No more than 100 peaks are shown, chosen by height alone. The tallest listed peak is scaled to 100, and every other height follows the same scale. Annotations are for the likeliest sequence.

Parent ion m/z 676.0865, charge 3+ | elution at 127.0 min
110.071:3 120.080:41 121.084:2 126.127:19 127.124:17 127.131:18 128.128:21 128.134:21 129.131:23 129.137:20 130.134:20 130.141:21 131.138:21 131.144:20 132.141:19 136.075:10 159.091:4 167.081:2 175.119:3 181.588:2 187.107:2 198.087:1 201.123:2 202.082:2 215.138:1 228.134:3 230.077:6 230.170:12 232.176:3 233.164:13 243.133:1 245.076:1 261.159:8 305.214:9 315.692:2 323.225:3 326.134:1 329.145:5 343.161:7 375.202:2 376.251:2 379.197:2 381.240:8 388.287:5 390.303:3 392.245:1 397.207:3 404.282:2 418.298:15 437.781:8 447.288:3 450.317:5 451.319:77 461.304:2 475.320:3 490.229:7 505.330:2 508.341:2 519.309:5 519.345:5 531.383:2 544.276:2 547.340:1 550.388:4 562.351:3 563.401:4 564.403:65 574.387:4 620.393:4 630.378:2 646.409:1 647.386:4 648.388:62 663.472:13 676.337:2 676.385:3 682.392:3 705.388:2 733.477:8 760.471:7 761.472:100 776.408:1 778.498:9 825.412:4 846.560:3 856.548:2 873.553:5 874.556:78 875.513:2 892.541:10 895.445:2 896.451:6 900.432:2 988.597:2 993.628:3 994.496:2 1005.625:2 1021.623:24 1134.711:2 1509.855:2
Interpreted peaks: 451.319 y1, 564.403 y2, 663.472 y3, 778.498 y4, 892.541 y5, 1005.625 y6, 418.298 b1, 519.345 b2, 648.388 b3, 761.472 b4, 874.556 b5, 1021.623 b6, 1134.711 b7, 381.240 y4-NH3^2+, 875.513 y5-NH3, 988.597 y6-NH3, 630.378 b3-H2O, 856.548 b5-H2O, 390.303 a1, 620.393 a3, 733.477 a4, 846.560 a5, 993.628 a6, 202.082 ND-CO internal, 215.138 EI-CO internal, 228.134 LN internal, 230.077 ND internal, 233.164 IF-CO internal, 243.133 EI internal, 261.159 IF internal, 329.145 NDV internal, 343.161 LND internal, 375.202 FLN internal, 490.229 FLND internal, 120.080 imm(F), 305.214 whole tag, 126.127 reporter ion, 127.124 reporter ion, 127.131 reporter ion, 128.128 reporter ion, 128.134 reporter ion, 129.131 reporter ion, 129.137 reporter ion, 130.134 reporter ion, 130.141 reporter ion, 131.138 reporter ion, 131.144 reporter ion, 132.141 reporter ion, 121.084 imm(F) 13C
Likeliest peptide: [+304.2071]-LTEIIFLNDVIK[+304.2071]
P(correct): 99%
Formula: C83[13C]14H162N16[15N]4O25 | Intensity explained: 84% | Backbone bonds with an ion: 11 of 11 | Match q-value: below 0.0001 | From protein: DNA-directed RNA polymerase subunit (Polr3a, B2RXC6) | Residues: 283-294 | Precursor neutral mass: 2025.238 Da | Order not shown by the fragments: none

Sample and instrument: The biological source of the sample is Mus musculus. Experimental condition: material: chondrocytes; extract: total protein (unenriched); fraction: 05. Proteins were proteolysed with trypsin. MS/MS acquired on Orbitrap Fusion Lumos.